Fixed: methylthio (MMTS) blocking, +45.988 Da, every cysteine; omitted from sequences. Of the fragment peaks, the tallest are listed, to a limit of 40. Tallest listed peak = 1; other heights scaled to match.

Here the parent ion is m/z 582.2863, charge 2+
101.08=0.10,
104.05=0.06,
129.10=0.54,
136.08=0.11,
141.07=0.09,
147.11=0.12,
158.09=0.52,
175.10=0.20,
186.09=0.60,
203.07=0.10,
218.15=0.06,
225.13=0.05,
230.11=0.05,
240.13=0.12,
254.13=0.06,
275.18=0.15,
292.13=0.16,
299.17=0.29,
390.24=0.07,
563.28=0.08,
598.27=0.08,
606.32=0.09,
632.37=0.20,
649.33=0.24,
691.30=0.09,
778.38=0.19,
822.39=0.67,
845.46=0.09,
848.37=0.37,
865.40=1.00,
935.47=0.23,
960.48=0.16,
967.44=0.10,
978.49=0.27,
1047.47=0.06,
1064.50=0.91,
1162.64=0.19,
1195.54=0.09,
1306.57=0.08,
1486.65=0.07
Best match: NAISESEK(+43.01)SR
Assignment confidence: 0.35
Precursor neutral mass: 1162.558 Da
Peak identities: 158.09 (a2), 186.09 (b2), 299.17 (b3), 649.33 (y5), 778.38 (y6), 848.37 (y7-NH3), 865.40 (y7), 978.49 (y8)

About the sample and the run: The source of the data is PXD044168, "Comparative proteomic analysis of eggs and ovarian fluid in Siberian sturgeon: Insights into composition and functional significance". The sample was taken from Acipenser baerii. The proteins were cleaved with trypsin. What were the spectra measured on? Orbitrap Exploris 480.